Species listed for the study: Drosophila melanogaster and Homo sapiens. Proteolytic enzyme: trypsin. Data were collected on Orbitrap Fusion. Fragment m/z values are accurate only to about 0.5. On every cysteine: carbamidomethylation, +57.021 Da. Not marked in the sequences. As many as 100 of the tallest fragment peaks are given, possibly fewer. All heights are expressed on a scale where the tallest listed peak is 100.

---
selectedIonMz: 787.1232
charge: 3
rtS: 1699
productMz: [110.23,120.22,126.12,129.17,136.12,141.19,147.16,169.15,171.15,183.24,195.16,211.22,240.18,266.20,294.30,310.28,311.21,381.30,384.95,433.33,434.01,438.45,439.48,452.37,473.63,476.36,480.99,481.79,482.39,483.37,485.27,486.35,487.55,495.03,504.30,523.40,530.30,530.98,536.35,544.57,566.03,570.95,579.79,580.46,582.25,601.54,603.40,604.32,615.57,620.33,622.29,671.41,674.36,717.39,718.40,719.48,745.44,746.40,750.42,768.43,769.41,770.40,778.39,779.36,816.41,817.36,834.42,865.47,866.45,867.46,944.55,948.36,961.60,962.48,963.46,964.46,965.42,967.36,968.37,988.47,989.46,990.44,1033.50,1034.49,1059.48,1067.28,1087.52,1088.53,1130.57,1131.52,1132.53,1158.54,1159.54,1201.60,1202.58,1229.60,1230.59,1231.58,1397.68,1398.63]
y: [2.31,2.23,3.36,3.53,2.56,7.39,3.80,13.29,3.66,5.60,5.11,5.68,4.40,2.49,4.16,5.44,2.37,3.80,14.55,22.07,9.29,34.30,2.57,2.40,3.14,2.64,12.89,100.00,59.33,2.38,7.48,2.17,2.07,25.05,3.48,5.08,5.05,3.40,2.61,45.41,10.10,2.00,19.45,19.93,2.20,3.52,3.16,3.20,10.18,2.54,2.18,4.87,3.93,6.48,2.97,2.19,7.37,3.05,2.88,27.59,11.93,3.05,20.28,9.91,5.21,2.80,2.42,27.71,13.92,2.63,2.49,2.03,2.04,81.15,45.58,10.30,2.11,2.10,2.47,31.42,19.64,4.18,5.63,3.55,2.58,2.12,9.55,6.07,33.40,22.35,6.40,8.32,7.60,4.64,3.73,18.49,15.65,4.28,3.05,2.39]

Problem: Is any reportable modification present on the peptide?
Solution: No, nothing to report.

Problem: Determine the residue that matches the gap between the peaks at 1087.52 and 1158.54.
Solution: Peak-to-peak difference 71.02; matches alanine (A), residue mass 71.04.

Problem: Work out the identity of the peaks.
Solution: 147.16 (y1 +K) | 671.41 (y6) | 768.43 (y7 +P) | 384.95 (y7²⁺) | 865.47 (y8 +P) | 433.33 (y8²⁺) | 962.48 (y9 +P) | 481.79 (y9²⁺) | 1033.50 (y10 +A) | 1130.57 (y11 +P) | 566.03 (y11²⁺) | 1201.60 (y12 +A) | 485.27 (b4) | 582.25 (b5 +P) | 778.39 (b7 +PV) | 438.45 (b8²⁺ +P) | 988.47 (b9 +I) | 495.03 (b9²⁺) | 1087.52 (b10 +V) | 544.57 (b10²⁺) | 1158.54 (b11 +A) | 579.79 (b11²⁺) | 1229.60 (b12 +A) | 615.57 (b12²⁺) | 1397.68 (b14 +PA) | 944.55 (y9-H2O) | 486.35 (b4 iso1) | 769.41 (y7 iso1) | 779.36 (b7 iso1) | 866.45 (y8 iso1) | 963.46 (y9 iso1) | 989.46 (b9 iso1) | 1034.49 (y10 iso1) | 1088.53 (b10 iso1) | 1131.52 (y11 iso1) | 1159.54 (b11 iso1) | 1202.58 (y12 iso1) | 1230.59 (b12 iso1) | 1398.63 (b14 iso1)

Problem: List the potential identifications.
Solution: SFLHPPVPIVAAPAPPPPSQIVK [99%]